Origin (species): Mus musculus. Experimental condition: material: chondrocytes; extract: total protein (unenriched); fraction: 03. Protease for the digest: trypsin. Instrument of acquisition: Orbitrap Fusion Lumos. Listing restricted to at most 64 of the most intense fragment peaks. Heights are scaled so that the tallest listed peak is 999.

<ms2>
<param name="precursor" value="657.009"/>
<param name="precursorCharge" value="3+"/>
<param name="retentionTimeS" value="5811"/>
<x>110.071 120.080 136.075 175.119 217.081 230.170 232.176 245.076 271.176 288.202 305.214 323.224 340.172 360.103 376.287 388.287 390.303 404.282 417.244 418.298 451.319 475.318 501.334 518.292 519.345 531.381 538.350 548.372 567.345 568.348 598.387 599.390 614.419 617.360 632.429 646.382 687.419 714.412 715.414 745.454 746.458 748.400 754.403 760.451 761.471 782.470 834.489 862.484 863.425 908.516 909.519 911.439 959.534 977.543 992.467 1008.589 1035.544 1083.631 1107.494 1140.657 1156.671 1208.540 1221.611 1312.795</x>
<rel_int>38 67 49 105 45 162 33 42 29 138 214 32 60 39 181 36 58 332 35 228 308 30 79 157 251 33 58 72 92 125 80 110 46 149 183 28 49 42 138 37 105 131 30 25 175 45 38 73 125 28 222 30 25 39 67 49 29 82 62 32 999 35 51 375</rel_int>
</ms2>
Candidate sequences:
#1 [TMTpro]-ITLETDEDMVTEIR | 0.99
Monoisotopic mass: 1968.0046 Da; Bonds covered: 13 of 13; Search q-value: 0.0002; From protein: Splicing factor 3B subunit 3 (Sf3b3, Q921M3); Organism: Mus musculus
Fragment assignments:
175.119,y1
288.202,y2
417.244,y3
518.292,y4
617.360,y5
748.400,y6
863.425,y7
992.467,y8
1107.494,y9
1208.540,y10
418.298,b1
519.345,b2
632.429,b3
761.471,b4
977.543,b6
1221.611,b8
271.176,y2-NH3
501.334,b2-H2O
614.419,b3-H2O
959.534,b6-H2O
390.303,a1
360.103,int(DED)
305.214,whole tag